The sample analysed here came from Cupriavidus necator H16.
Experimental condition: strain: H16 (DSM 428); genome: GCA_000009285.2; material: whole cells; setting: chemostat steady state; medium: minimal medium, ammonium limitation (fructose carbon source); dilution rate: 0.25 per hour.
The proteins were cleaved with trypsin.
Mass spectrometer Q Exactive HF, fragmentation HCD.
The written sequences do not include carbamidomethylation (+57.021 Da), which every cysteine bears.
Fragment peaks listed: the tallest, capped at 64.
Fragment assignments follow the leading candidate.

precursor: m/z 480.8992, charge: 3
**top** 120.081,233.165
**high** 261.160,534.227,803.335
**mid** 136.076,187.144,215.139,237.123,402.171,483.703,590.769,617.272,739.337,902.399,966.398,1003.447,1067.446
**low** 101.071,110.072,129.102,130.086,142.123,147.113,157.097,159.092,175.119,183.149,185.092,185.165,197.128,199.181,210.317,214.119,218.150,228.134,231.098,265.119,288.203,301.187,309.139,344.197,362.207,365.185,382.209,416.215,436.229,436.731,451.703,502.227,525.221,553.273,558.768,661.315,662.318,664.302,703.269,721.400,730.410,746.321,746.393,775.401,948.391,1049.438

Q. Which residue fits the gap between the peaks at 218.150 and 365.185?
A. Taking the difference yields 147.035, in agreement with methionine (M) with oxidation, residue mass 147.035.

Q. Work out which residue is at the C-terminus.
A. Lysine, written K.

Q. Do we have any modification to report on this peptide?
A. Yes. Modification(s): oxidation on M10.

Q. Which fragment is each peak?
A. {"147.113": "y1", "218.150": "y2", "365.185": "y3", "617.272": "y5", "309.139": "y5++", "746.321": "y6", "803.335": "y7", "402.171": "y7++", "966.398": "y8", "483.703": "y8++", "1067.446": "y9", "534.227": "y9++", "590.769": "y10++", "664.302": "y11++", "261.160": "b2", "129.102": "y1-H2O", "130.086": "y1-NH3", "301.187": "y3-CH4SO", "416.215": "y4-CH4SO", "553.273": "y5-CH4SO", "739.337": "y7-CH4SO", "902.399": "y8-CH4SO", "948.391": "y8-H2O", "451.703": "y8-CH4SO++", "1003.447": "y9-CH4SO", "1049.438": "y9-H2O", "502.227": "y9-CH4SO++", "525.221": "y9-H2O++", "558.768": "y10-CH4SO++", "233.165": "a2", "187.144": "int. IT-CO", "197.128": "int. IT-H2O", "215.139": "int. IT", "237.123": "int. TY-CO", "265.119": "int. TY", "344.197": "int. FIT-H2O", "362.207": "int. FIT", "110.072": "H immonium", "120.081": "F immonium", "136.076": "Y immonium"}

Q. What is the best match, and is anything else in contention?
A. IFITYGEHDM[Oxidation]AK [firm]

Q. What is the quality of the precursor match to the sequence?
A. We calculate m/z 480.8991, so the error is +0.2 ppm.

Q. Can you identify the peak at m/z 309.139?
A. m/z 309.139 is labelled y5++, which refers to the last 5 residues (HDMAK), charge 2+.